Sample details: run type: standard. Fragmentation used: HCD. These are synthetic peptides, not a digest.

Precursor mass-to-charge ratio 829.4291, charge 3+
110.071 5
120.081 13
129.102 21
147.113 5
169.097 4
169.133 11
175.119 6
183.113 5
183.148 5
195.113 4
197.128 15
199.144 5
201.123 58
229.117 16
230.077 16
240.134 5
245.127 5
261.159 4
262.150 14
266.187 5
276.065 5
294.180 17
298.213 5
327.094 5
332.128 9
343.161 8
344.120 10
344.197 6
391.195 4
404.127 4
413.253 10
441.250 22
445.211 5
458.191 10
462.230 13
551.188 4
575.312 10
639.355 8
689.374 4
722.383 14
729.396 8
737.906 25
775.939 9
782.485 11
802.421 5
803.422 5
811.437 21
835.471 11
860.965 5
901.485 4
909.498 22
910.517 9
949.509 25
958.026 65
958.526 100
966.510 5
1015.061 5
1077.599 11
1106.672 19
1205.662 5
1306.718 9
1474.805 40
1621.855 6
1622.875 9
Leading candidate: DINDNPPVFPATQKNLFIAESR
Probability: 0.99
Bond coverage: 20 of 21
Observed mass: 2485.265 Da
Fragment ions: F immonium (120.081), internal PA (169.097), internal PV-CO (169.133), y1 (175.119), internal PP (195.113), internal PV (197.128), a2 (201.123), b2 (229.117), internal ND (230.077), y2-NH3 (245.127), internal LF (261.159), y2 (262.150), internal PPV (294.180), b3 (343.161), internal NDN (344.120), internal PVF (344.197), y3 (391.195), internal PPVF (441.250), y4-NH3 (445.211), b4 (458.191), y4 (462.230), y5 (575.312), y12^2 (689.374), y6 (722.383), y13-NH3^2 (729.396), y13^2 (737.906), y14-H2O^2 (802.421), y14^2 (811.437), y7 (835.471), y15^2 (860.965), y16^2 (909.498), y8 (949.509), y17^2 (958.026), y17^2 M+1 (958.526), y18^2 (1015.061), y9 (1077.599), y10 (1205.662), y11 (1306.718), y13 (1474.805), y14 (1621.855)